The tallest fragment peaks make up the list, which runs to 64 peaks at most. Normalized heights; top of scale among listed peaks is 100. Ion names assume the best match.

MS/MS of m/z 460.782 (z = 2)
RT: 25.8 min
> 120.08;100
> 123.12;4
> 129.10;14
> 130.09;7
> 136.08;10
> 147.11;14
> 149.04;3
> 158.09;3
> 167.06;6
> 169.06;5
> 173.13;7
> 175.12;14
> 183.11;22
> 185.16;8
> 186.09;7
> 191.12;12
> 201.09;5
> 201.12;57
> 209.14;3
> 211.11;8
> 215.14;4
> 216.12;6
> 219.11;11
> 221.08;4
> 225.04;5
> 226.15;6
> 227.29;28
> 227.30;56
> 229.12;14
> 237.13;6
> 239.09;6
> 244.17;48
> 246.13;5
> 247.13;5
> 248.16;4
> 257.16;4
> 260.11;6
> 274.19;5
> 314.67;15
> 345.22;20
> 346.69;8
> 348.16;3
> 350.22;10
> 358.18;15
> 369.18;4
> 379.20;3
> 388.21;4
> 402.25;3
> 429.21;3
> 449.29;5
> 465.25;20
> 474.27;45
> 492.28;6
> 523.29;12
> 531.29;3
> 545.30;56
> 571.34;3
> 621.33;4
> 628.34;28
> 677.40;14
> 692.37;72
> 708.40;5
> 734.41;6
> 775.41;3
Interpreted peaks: 129.10 y1-H2O+, 130.09 y1-NH3+, 147.11 y1+, 185.16 a2+, 226.15 y2-H2O+, 244.17 y2+, 350.22 b3+, 449.29 b4+, 571.34 y5+, 677.40 b6+, 708.40 y6+
Assignment: IVHVIDPK
Est. probability: 70%
Runners-up: none close
Precursor neutral mass: 919.549 Da

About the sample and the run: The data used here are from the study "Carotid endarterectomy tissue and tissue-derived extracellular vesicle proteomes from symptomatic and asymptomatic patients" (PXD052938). organism=Homo sapiens. Proteins were subjected to digestion with trypsin. Acquired on Orbitrap Exploris 480 with HCD.